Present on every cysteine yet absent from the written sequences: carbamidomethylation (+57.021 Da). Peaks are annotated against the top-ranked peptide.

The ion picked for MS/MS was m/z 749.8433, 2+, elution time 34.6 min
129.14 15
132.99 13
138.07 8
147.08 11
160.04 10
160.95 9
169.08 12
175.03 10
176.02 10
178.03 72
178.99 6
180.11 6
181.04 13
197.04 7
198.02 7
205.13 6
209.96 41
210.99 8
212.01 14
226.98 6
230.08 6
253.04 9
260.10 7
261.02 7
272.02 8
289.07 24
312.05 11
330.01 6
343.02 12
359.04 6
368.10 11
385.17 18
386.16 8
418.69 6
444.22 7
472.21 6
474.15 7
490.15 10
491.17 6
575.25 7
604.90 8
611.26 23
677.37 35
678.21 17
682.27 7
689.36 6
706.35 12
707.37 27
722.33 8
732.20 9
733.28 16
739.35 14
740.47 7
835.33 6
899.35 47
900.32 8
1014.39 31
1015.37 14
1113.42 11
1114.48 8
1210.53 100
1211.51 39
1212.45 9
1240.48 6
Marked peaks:
ion	m/z
y1 +R	175.03
y3 +PI	385.17
y5 +PE	611.26
y6 +A	682.27
y7 +G	739.35
y8 +C	899.35
y9 +D	1014.39
y10 +V	1113.42
y11 +P	1210.53
b2 +CQ	289.07
y7-NH3	722.33
b2-NH3	272.02
b3-H2O	368.10
a1	132.99
a6	732.20
y7 M+1	740.47
y8 M+1	900.32
y9 M+1	1015.37
y11 M+1	1211.51
Candidates:
1) CQPVDCGAPEPIR [near certain]
Mods: only the fixed ones; Matched intensity: 43%; Backbone bonds with an ion: 9 of 12; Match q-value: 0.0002; Measured neutral mass: 1497.672 Da; Residues whose order the peaks leave open: C1-Q2, P9-E10, P11-I12

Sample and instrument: The peptides result from digestion with trypsin. Ion dissociation was performed by HCD. Low-resolution MS/MS; allow 0.5 m/z on fragment masses.